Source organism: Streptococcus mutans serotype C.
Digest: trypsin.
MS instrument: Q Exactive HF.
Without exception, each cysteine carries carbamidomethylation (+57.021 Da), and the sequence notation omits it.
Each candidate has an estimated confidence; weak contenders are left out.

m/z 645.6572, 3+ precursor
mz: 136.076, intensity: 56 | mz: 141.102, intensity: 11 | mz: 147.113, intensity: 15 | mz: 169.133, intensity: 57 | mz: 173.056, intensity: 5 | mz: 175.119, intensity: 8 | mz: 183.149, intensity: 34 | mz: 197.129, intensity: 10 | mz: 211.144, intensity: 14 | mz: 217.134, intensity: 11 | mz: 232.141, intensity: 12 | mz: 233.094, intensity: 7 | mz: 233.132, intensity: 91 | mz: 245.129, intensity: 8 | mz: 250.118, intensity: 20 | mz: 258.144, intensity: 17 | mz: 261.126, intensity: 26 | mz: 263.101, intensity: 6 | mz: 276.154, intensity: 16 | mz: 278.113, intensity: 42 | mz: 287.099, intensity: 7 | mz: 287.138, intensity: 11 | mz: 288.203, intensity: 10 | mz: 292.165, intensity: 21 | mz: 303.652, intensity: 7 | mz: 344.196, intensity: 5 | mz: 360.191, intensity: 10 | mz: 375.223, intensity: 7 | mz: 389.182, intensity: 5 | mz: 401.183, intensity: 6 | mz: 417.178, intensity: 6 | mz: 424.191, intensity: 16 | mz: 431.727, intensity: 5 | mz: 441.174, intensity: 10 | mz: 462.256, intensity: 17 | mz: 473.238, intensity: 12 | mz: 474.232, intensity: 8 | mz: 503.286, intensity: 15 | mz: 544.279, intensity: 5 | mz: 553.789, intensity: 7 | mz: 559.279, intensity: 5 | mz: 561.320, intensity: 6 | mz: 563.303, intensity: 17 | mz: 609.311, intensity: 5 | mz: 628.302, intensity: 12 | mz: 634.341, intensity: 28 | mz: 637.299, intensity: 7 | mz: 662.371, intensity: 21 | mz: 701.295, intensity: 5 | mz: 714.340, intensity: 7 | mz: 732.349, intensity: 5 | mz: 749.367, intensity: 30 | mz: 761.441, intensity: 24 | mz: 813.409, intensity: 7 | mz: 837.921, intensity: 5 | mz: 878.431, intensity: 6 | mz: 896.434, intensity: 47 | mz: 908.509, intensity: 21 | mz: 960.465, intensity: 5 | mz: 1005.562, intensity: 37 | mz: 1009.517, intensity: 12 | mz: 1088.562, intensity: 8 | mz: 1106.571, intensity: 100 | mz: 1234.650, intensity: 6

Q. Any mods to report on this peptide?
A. Modified: yes (oxidation on M1).

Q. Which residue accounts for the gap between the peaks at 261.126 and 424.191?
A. The step is 163.065; tyrosine (Y) has residue mass 163.063 and matches it.

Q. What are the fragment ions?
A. [(147.113, "y1"), (276.154, "y2"), (375.223, "y3"), (462.256, "y4"), (563.303, "y5"), (634.341, "y6"), (749.367, "y7"), (896.434, "y8"), (1009.517, "y9"), (1106.571, "y10"), (553.789, "y10++"), (837.921, "y14++"), (261.126, "b2"), (424.191, "b3"), (701.295, "b5"), (258.144, "y2-H2O"), (878.431, "y8-H2O"), (1088.562, "y10-H2O"), (197.129, "b2-CH4SO"), (360.191, "b3-CH4SO"), (474.232, "b4-CH4SO"), (637.299, "b5-CH4SO"), (233.132, "a2"), (183.149, "internal PI-CO"), (211.144, "internal PI"), (250.118, "internal YN-CO"), (263.101, "internal FD"), (278.113, "internal YN"), (292.165, "internal YK"), (441.174, "internal YNY"), (473.238, "internal PIFD"), (544.279, "internal PIFDA"), (136.076, "Imm-Y")]

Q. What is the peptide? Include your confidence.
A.
1. M[Oxidation]LYNYKPIFDATSVEK - 99%
Another precursor seems to contribute: DGNPFVTAETLK/2 at m/z 646.33, with b2 173.056, b3 287.099, y5 561.320, y6 662.371, y7 761.441, y8 908.509, y9 1005.562